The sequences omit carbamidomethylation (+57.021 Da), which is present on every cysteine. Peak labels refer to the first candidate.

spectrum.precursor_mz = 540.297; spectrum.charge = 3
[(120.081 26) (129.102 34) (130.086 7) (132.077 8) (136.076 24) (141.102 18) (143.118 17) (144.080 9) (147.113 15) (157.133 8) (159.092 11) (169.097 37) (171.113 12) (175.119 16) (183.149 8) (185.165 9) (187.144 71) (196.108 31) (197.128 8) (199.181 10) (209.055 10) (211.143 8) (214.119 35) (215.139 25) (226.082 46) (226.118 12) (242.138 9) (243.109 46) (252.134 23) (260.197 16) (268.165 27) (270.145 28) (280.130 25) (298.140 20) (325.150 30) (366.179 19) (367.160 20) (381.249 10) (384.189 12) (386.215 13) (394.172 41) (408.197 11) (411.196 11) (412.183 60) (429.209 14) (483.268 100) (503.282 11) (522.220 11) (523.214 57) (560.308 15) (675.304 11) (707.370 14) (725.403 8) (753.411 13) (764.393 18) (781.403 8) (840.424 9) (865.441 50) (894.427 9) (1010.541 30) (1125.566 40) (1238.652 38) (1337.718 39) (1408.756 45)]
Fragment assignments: 226.082 (b2-18), 1238.652 (b10), 129.102 (y1-18), 1010.541 (b8), 120.081 (Imm-F), 147.113 (y1), 707.370 (b6), 130.086 (y1-17)
Rank 1: QDPPLRRFIDSFK (90%)
Theoretical neutral mass: 1617.8627 Da
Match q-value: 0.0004
Taxon: Sordaria macrospora
Residues whose order the peaks leave open: Q1-R6, R7-F8, I9-D10, S11-F12

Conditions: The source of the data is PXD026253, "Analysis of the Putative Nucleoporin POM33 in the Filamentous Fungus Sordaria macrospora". The sample material stems from Sordaria macrospora. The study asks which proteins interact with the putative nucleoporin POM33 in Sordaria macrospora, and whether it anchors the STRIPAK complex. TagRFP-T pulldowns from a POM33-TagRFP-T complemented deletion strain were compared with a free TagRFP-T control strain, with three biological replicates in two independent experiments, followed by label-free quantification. Sample conditions: material: mycelium; medium: biomalt maize medium (BMM), liquid; time: 3 days growth; extract: anti-TagRFP-T pulldown, in-gel tryptic digest. Proteins were cut into peptides with trypsin. Instrument used: Q Exactive HF. Fragment m/z values are singly charged equivalents where a charge could be assigned, and as recorded otherwise.